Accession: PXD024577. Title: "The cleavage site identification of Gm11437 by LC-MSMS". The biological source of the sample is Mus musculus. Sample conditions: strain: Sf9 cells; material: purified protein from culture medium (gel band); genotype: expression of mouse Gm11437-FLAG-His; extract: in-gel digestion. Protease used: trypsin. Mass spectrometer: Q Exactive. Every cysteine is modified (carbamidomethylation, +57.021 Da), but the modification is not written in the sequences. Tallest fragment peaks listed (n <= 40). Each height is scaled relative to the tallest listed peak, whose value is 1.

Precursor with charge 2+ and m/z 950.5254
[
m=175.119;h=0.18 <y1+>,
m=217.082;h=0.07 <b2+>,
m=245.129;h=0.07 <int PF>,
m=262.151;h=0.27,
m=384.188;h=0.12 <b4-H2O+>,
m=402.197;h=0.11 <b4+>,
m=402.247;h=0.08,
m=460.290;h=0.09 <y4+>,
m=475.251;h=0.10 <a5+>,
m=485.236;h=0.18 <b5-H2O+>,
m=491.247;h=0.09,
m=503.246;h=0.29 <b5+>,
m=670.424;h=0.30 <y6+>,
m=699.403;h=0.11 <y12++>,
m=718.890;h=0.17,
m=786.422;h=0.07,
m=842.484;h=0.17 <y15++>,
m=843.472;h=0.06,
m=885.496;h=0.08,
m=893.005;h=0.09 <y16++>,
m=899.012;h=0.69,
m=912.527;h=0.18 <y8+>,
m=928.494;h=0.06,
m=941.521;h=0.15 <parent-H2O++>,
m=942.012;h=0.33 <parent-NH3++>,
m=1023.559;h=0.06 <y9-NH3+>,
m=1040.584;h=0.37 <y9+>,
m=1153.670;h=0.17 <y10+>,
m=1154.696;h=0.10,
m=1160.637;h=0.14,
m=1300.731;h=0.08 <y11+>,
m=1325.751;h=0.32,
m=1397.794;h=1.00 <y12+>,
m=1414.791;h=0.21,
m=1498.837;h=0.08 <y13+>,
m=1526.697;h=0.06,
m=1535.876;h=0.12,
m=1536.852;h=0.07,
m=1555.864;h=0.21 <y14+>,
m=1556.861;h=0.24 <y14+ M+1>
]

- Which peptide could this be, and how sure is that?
  * DTKGTPFIQNQPIATLR 99%

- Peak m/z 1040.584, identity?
  m/z 1040.584 = y9+; the last 9 residues (QNQPIATLR), charge 1+.

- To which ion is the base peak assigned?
  At m/z 1397.794: y12+, corresponding to the last 12 residues (PFIQNQPIATLR), charge 1+.

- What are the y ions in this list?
  y1, y4, y6, y8, y9, y10, y11, y12, y13, y14, y15 and y16.

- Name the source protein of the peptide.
  Uncharacterized protein C17orf78 homolog (Gm11437, Q5QR91), residues 56 to 72.